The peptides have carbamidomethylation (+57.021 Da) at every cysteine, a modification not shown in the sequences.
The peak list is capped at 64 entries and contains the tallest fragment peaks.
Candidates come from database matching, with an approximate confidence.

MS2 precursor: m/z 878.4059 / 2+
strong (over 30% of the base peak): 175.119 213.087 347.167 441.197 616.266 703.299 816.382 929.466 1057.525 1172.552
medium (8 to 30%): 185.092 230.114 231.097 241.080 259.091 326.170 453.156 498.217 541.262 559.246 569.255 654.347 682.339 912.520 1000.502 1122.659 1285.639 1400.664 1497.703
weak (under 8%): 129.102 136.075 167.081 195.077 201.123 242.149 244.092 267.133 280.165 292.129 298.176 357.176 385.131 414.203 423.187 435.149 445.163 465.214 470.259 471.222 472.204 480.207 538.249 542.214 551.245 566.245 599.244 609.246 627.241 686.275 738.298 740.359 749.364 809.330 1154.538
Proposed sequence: EEPDLDGALLSGPDGDR (0.99)
Formula: C72H114N20O31 | Calculated monoisotopic mass: 1754.7959 Da | Mass error: +0.8 ppm | Intensity explained: 85% | Bonds covered: 13 of 16 | Precursor neutral mass: 1754.797 Da | Order not fixed by the main ion series: P13-D14, G15-D16
What each peak is:
y1 175.119
internal PD-CO 185.092
internal LS 201.123
internal PD 213.087
a2 231.097
b2-H2O 241.080
internal GAL 242.149
internal DGA 244.092
b2 259.091
internal PDL 326.170
y3 347.167
internal LDGA 357.176
internal PDLD 441.197
y4-NH3 445.163
b4-H2O 453.156
internal PDLDG 498.217
y5 559.246
b5-H2O 566.245
internal PDLDGA 569.255
y6-NH3 599.244
y6 616.266
y7-NH3 686.275
y7 703.299
b7-H2O 738.298
y15-H2O^2 740.359
y15^2 749.364
b8-H2O 809.330
y8 816.382
y9 929.466
y10 1000.502
y11 1057.525
y12-H2O 1154.538
y12 1172.552
y13 1285.639
y14 1400.664
y15 1497.703

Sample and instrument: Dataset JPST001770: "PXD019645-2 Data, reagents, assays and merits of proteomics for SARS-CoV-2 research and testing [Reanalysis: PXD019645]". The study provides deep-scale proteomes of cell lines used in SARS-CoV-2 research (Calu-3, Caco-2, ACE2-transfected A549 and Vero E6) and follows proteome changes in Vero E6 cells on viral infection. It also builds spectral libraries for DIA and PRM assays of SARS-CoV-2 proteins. For digestion, trypsin was used. Instrument used: Orbitrap Fusion Lumos.